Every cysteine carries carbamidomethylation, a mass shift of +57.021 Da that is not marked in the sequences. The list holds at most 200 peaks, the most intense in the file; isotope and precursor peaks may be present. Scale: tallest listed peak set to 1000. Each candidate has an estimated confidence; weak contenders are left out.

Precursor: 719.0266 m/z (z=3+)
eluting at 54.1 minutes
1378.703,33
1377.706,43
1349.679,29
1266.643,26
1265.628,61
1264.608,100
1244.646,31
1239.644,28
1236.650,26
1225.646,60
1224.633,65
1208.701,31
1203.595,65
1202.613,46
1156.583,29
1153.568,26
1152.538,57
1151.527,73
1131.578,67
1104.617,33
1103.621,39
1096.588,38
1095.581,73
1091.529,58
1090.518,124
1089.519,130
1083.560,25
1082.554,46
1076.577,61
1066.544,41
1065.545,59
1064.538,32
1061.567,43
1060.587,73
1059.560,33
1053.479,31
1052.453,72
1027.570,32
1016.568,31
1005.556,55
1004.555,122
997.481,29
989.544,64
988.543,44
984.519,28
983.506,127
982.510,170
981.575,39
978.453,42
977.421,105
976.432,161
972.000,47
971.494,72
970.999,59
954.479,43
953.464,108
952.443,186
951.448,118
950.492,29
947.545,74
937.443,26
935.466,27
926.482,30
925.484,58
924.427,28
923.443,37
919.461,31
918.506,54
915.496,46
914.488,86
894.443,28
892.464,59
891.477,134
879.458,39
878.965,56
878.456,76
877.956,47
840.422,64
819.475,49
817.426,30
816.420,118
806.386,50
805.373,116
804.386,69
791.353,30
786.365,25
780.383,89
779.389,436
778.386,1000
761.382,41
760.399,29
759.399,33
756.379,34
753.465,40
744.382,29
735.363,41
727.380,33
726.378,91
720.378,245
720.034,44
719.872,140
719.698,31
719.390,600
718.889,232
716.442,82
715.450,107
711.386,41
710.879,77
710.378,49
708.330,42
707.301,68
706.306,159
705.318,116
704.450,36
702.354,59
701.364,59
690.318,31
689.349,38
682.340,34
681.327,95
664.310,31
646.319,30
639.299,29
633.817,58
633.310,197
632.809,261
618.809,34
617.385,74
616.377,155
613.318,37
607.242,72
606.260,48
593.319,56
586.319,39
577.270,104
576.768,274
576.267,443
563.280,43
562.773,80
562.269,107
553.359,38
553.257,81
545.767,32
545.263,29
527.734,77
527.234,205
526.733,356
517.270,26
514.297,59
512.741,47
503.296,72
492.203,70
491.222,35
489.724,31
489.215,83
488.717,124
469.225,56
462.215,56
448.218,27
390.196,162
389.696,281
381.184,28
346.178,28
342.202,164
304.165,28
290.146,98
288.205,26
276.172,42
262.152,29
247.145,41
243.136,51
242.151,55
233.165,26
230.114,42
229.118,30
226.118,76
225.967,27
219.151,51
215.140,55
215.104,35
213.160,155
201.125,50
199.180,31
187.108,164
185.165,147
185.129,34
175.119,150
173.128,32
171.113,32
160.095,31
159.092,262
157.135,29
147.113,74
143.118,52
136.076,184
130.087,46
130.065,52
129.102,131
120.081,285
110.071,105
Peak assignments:
  175.119 y1
  681.327 y5
  778.386 y6
  389.696 y6++
  891.477 y7
  1004.555 y8
  1103.621 y9
  877.956 y14++
  970.999 y15++
  215.104 b2
  786.365 b6
  462.215 b7++
  1052.453 b8
  526.733 b8++
  1151.527 b9
  576.267 b9++
  1264.608 b10
  632.809 b10++
  1377.706 b11
  689.349 b11++
  664.310 y5-NH3
  381.184 y6-NH3++
  187.108 a2
  185.165 int. VL-CO
  201.125 int. EV-CO
  213.160 int. VL
  226.118 int. PQ
  229.118 int. EV
  342.202 int. EVL
  110.071 immonium H
  120.081 immonium F
  136.076 immonium Y
  159.092 immonium W
  160.095 immonium W 13C
  390.196 y6++ 13C
  527.234 b8++ 13C
  527.734 b8++ 13C2
  576.768 b9++ 13C
  577.270 b9++ 13C2
  633.310 b10++ 13C
  633.817 b10++ 13C2
  779.389 y6 13C
  878.456 y14++ 13C
  878.965 y14++ 13C2
  971.494 y15++ 13C
  972.000 y15++ 13C2
  1005.556 y8 13C
  1104.617 y9 13C
  1152.538 b9 13C
  1378.703 b11 13C
ID: DVWTHFHEVLLPQYSQR, 99%
Mods: none
Chemical formula: C100H143N27O27
Monoisotopic mass: 2154.0647 Da
Share of listed intensity explained: 43%
Backbone bonds with an ion: 10 of 16
Precursor neutral mass: 2154.058 Da
Order taken from the database: D1-V2, T4-F6, Q13-Q16

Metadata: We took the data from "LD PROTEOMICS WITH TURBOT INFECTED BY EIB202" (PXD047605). Source organism: Scophthalmus maximus. Sample conditions: material: liver lipid droplets; time: 48 hours post-injection; treatment: PBS injection (control). Enzyme: trypsin. The peptide ions were fragmented by HCD; the mass spectrometer was Q Exactive HF.